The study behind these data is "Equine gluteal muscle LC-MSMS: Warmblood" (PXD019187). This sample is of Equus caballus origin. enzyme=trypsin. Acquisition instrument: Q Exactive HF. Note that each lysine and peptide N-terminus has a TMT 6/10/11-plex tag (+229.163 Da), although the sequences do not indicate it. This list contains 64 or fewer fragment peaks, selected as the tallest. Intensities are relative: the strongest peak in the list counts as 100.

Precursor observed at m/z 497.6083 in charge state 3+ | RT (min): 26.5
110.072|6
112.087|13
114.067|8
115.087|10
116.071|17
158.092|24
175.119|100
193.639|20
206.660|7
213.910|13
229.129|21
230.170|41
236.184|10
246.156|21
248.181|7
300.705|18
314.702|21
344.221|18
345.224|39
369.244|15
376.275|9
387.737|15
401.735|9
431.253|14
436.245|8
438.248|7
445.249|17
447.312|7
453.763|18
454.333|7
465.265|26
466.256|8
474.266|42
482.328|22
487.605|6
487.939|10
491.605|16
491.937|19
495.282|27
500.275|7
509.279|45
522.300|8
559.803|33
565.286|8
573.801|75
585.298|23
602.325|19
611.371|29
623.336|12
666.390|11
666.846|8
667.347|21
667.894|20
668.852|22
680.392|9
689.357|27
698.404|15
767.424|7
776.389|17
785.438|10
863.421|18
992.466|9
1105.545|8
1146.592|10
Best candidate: RLESSSQEVAR
Conf.: 99%
PTMs: only the fixed ones | Elemental formula: C58[13C]4H108N19[15N]O22 | Theoretical neutral mass: 1489.8052 Da | Precursor error: -1.4 ppm | Explained intensity: 64% | Bond coverage: 10 of 10 | From protein: Myocilin (MYOC, F6QKR7) | Protein's organism: Equus caballus | Residues whose order the peaks leave open: none
Interpreted peaks: 175.12: y1, 573.80: b8^2+, 509.28: b7^2+, 474.27: y4, 230.17: cleaved tag, 345.22: y3, 611.37: b3-NH3, 689.36: y6, 158.09: y1-NH3, 585.30: y5-NH3, 482.33: b2-NH3, 314.70: b3^2+, 246.16: y2, 229.13: y2-NH3, 193.64: b1^2+, 602.33: y5, 491.94: precursor-NH3^3+, 863.42: y8, 445.25: b6^2+, 776.39: y7, 491.61: precursor-H2O^3+, 698.40: b4-NH3, 112.09: imm R-NH3, 623.34: b9^2+, 785.44: b5-NH3, 1146.59: b8, 992.47: y9, 401.74: b5^2+, 436.25: b6-H2O^2+, 1105.55: y10, 565.29: b8-NH3^2+, 500.28: b7-H2O^2+